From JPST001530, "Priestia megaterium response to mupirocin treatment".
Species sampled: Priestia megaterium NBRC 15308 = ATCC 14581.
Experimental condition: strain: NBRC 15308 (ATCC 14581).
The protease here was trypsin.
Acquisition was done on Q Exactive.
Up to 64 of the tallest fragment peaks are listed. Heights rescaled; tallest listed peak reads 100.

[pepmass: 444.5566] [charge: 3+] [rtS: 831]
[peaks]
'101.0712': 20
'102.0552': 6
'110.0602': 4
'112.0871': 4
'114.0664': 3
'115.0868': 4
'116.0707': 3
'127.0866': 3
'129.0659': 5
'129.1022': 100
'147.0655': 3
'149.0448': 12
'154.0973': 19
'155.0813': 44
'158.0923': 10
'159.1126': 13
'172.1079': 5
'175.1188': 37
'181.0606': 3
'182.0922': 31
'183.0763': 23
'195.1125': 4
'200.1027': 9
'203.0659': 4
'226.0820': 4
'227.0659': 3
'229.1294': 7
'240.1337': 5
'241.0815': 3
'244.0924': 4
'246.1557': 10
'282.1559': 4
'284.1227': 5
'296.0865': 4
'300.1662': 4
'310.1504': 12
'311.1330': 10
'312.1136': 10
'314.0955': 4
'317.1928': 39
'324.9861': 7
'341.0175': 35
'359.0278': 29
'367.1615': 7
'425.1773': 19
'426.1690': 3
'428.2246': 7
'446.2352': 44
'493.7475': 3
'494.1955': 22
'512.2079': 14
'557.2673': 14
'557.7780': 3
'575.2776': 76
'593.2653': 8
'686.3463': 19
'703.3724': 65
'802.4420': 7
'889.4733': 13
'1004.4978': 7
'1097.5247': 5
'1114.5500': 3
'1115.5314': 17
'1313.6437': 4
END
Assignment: QAQDSVKEEAAR (99%)
Chemical formula: C53H90N18O22
Theoretical neutral mass: 1330.6477 Da
Matched intensity: 59%
Species: Priestia megaterium
Neutral mass: 1330.648 Da
Residues whose order the peaks leave open: Q1-A2
Peak identities:
- 101.0712: a1
- 102.0552: imm(E)
- 112.0871: imm(R-NH3)
- 158.0923: y1-NH3
- 172.1079: a2
- 175.1188: y1
- 182.0922: b2-H2O
- 183.0763: b2-NH3
- 200.1027: b2
- 203.0659: internal DS
- 229.1294: y2-NH3
- 244.0924: internal QD
- 246.1557: y2
- 300.1662: a3
- 310.1504: b3-H2O
- 311.1330: b3-NH3
- 317.1928: y3
- 425.1773: b4-H2O
- 428.2246: y4-H2O
- 446.2352: y4
- 493.7475: y9-H2O(2+)
- 512.2079: b5-H2O
- 557.2673: y5-H2O
- 557.7780: y10-H2O(2+)
- 575.2776: y5
- 686.3463: y6-NH3
- 703.3724: y6
- 802.4420: y7
- 889.4733: y8
- 1004.4978: y9
- 1114.5500: y10-H2O
- 1115.5314: y10-NH3